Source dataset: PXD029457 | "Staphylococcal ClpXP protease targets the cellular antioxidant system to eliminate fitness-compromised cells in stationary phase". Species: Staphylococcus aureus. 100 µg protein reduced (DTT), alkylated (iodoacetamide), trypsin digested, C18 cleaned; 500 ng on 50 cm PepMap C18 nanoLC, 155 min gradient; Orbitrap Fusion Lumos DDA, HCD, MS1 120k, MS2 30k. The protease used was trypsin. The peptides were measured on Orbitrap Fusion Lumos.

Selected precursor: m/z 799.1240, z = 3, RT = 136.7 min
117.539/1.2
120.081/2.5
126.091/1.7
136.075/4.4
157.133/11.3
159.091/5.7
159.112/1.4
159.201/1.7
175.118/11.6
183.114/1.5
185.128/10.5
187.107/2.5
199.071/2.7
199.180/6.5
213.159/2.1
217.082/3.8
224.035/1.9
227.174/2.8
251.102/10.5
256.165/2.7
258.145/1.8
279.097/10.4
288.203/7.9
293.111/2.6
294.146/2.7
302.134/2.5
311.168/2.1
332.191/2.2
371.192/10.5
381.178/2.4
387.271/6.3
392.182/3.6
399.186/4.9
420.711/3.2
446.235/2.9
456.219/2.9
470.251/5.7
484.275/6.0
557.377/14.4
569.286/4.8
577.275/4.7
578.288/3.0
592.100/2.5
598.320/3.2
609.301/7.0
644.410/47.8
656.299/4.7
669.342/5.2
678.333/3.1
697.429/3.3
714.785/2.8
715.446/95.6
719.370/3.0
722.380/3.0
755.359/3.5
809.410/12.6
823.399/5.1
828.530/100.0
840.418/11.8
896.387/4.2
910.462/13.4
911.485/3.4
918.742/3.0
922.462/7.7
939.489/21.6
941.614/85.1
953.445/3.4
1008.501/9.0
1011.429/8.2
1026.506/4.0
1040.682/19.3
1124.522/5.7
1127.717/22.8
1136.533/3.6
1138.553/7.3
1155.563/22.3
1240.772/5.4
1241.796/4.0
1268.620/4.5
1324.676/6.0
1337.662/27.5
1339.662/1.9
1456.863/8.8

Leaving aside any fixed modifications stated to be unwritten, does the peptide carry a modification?
Yes, report acetylation on K19.

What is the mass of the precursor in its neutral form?
Result 2394.350 Da; calc: (m/z − 1.00728) × 3.

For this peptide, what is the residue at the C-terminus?
Arginine (R).

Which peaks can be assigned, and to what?
175.118 is y1 +R | 288.203 is y2 +L | 387.271 is y3 +V | 557.377 is y4 +K[Acetyl] | 644.410 is y5 +S | 715.446 is y6 +A | 828.530 is y7 +I | 941.614 is y8 +L | 1040.682 is y9 +V | 1127.717 is y10 +S | 1456.863 is y13 +SEL | 185.128 is b2 +AI | 256.165 is b3 +A | 371.192 is b4 +D | 484.275 is b5 +I | 598.320 is b6 +N | 840.418 is b8 +NQ | 939.489 is b9 +V | 1155.563 is b11 +SE | 697.429 is y6-H2O | 823.399 is b8-NH3 | 922.462 is b9-NH3 | 1008.501 is b10-H2O | 1337.662 is b13-H2O | 157.133 is a2 | 159.112 is internal-VS-CO | 187.107 is internal-VS | 199.071 is internal-SE-H2O | 199.180 is internal-LI-CO | 213.159 is internal-VL | 217.082 is internal-SE | 227.174 is internal-LI | 258.145 is internal-SK[Acetyl] | 456.219 is internal-NNQV | 126.091 is imm K(ac)-NH3

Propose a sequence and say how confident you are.
AIADINNQVSELSVLIASK[Acetyl]VLR
Match probability: 0.90
Alternative assignments: none found

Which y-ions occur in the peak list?
y1, y2, y3, y4, y5, y6, y7, y8, y9, y10 and y13.

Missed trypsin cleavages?
None.

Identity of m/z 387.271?
The annotation at m/z 387.271 is y3, which stands for the last 3 residues (VLR), charge 1+.

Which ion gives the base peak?
m/z 828.530, ion y7, the last 7 residues (IASKVLR), charge 1+.